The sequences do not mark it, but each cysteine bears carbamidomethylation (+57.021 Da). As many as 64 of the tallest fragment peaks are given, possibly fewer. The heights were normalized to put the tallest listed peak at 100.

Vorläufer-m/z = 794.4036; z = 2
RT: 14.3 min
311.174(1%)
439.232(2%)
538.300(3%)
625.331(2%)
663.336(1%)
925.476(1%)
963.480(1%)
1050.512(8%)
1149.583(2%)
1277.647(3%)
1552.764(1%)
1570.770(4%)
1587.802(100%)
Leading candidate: PNVQVSSNVSSAGVDK, probability 90%
Calculated monoisotopic mass: 1586.7900 Da
Share of listed intensity explained: 96%
Order taken from the database: P1-V3, S7-V9, S10-K16
Assignments:
311.174 → b3+
439.232 → b4+
538.300 → b5+
625.331 → b6+
663.336 → y7+
925.476 → b9+
963.480 → y10+
1050.512 → y11+
1149.583 → y12+
1277.647 → y13+
1587.802 → parent+

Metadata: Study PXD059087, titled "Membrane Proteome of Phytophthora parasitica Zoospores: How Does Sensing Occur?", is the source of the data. Biological source: Phytophthora nicotianae. Sample conditions: material: zoospore flagella membrane fraction; time: zoospore stage; medium: V8 liquid medium, then 2% water agar for 7 days, zoospores released in water; extract: membrane-enriched (Mem-PER), SDS-PAGE gel band in-gel tryptic digest. Proteins were subjected to digestion with trypsin. Spectrometer: timsTOF Pro.